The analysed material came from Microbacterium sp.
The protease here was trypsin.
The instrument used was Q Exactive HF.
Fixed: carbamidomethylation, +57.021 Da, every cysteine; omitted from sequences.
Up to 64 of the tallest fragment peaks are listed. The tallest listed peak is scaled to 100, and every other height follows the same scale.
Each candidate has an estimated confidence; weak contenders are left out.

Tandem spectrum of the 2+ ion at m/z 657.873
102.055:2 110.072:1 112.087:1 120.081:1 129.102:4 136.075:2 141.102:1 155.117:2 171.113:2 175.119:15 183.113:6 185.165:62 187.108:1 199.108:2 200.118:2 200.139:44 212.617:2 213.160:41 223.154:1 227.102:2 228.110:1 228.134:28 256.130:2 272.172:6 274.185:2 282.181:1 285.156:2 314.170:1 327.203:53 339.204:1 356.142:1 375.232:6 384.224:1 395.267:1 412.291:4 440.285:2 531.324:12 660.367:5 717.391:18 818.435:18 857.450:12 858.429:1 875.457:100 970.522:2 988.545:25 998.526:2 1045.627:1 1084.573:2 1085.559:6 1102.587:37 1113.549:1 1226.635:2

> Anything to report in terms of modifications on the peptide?
No.

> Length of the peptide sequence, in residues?
It contains 13 residues.

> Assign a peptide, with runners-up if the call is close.
- VINIGTGEGVTVR	high

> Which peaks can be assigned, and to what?
102.055 -> immonium E; 112.087 -> immonium R-NH3; 171.113 -> int(IG); 175.119 -> y1; 185.165 -> a2; 200.139 -> int(IN-CO); 213.160 -> b2; 228.134 -> int(IN); 274.185 -> y2; 285.156 -> int(NIG); 327.203 -> b3; 375.232 -> y3; 412.291 -> a4; 440.285 -> b4; 531.324 -> y5; 660.367 -> y6; 717.391 -> y7; 818.435 -> y8; 857.450 -> y9-H2O; 858.429 -> y9-NH3; 875.457 -> y9; 970.522 -> y10-H2O; 988.545 -> y10; 1084.573 -> y11-H2O; 1085.559 -> y11-NH3; 1102.587 -> y11

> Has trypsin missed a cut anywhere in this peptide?
No.

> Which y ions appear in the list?
y1, y2, y3, y5, y6, y7, y8, y9, y10 and y11.